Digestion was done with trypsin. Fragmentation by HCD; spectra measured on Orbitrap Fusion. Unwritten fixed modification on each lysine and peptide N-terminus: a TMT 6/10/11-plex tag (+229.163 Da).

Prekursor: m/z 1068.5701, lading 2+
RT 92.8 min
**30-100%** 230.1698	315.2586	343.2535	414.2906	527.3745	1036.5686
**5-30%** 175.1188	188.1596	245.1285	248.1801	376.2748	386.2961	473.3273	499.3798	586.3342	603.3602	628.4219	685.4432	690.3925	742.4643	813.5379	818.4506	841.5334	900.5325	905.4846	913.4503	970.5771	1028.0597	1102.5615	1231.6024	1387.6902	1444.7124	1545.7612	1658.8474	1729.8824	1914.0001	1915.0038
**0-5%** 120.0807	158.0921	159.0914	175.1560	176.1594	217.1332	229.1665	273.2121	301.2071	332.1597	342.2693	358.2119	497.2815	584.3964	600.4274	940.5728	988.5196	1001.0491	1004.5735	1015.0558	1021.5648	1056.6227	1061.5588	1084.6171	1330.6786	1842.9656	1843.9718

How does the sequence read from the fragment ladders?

Precursor neutral mass is 2135.126 Da (m/z 1068.5701, charge state 2+).

y ladder, read from the C-terminal end, beginning with water plus a proton (19.018):
y1 175.1188: +156.1010 = R
y(n) 603.3602: +428.2414 = a gap (residues unknown)
y(n) 690.3925: +87.0323 = S
y(n) 818.4506: +128.0581 = Q
y(n) 905.4846: +87.0340 = S
From the end of the y ladder to the whole peptide (MH+): 1230.65 = a gap (residues unknown)

b ladder as read from the N-terminus, with a proton (1.007) as the base:
b1 343.2535: +342.2462 = L/I with the terminal +229.16
b2 414.2906: +71.0371 = A
b3 527.3745: +113.0839 = L/I
b4 628.4219: +101.0474 = T
b5 685.4432: +57.0213 = G
b6 742.4643: +57.0211 = G
b7 841.5334: +99.0691 = V
b8 970.5771: +129.0437 = E
b9 1084.6171: +114.0400 = N

From b 1084.6171, y 905.4846 and the neutral mass: 147.04 = M(+15.99)

So far the sequence reads LALTGGVENM[Oxidation]SQS<gap 428.2414>R, with masses in place of the unread parts. Any L could be I.

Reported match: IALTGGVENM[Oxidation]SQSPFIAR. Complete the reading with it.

- PFIA: calculated 428.242, observed 428.2414
Peptide mass: 2135.125 Da (calculated).

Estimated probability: 99%
Peaks accounted for: 175.1188 is y1, 603.3602 is y5, 690.3925 is y6, 818.4506 is y7, 905.4846 is y8, 343.2535 is b1, 414.2906 is b2, 527.3745 is b3, 628.4219 is b4, 685.4432 is b5, 742.4643 is b6, 841.5334 is b7, 970.5771 is b8, 1084.6171 is b9, 158.0921 is y1-NH3, 586.3342 is y5-NH3, 988.5196 is y9-CH4SO, 1102.5615 is y10-CH4SO, 1231.6024 is y11-CH4SO, 1330.6786 is y12-CH4SO, 1387.6902 is y13-CH4SO, 1444.7124 is y14-CH4SO, 1545.7612 is y15-CH4SO, 1658.8474 is y16-CH4SO, 1729.8824 is y17-CH4SO, 315.2586 is a1, 386.2961 is a2, 499.3798 is a3, 600.4274 is a4, 813.5379 is a7, 1056.6227 is a9, 1036.5686 is precursor-CH4SO++, 217.1332 is int(PF-CO), 245.1285 is int(PF), 332.1597 is int(SPF), 358.2119 is int(PFI), 120.0807 is immonium F, 230.1698 is cleaved tag